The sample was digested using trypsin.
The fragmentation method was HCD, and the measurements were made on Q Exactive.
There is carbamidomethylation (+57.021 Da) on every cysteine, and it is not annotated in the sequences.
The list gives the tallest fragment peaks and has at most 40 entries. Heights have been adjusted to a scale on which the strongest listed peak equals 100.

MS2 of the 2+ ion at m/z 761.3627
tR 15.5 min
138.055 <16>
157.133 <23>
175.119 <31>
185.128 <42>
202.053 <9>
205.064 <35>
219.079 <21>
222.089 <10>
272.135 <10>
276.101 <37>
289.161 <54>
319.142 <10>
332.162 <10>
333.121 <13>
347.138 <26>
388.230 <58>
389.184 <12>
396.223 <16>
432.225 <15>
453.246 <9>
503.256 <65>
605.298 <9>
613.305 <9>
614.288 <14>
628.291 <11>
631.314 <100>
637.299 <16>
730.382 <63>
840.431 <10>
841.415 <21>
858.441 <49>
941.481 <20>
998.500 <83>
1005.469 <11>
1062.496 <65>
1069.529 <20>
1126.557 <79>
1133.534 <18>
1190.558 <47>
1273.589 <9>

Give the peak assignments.
ion	m/z
y1+	175.12
y2+	289.16
y3+	388.23
y4+	503.26
y5+	631.31
y6+	730.38
y7+	858.44
y8+	1005.47
y9+	1062.50
y10+	1133.53
y11+	1190.56
b2+	185.13
b3+	332.16
b4+	389.18
y2-NH3+	272.14
y5-H2O+	613.31
y5-NH3+	614.29
y7-H2O+	840.43
y7-NH3+	841.42
y8-CH4SO+	941.48
y9-CH4SO+	998.50
y10-CH4SO+	1069.53
y11-CH4SO+	1126.56
y12-CH4SO+	1273.59
b5-CH4SO+	396.22
b6-CH4SO+	453.25
a2+	157.13
int. M(ox)G	205.06
int. AM(ox)	219.08
int. M(ox)Q	276.10
int. GM(ox)Q	333.12
int. AM(ox)GA	347.14

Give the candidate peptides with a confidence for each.
IAM(ox)GAGM(ox)QVQDVNR
Certainty: high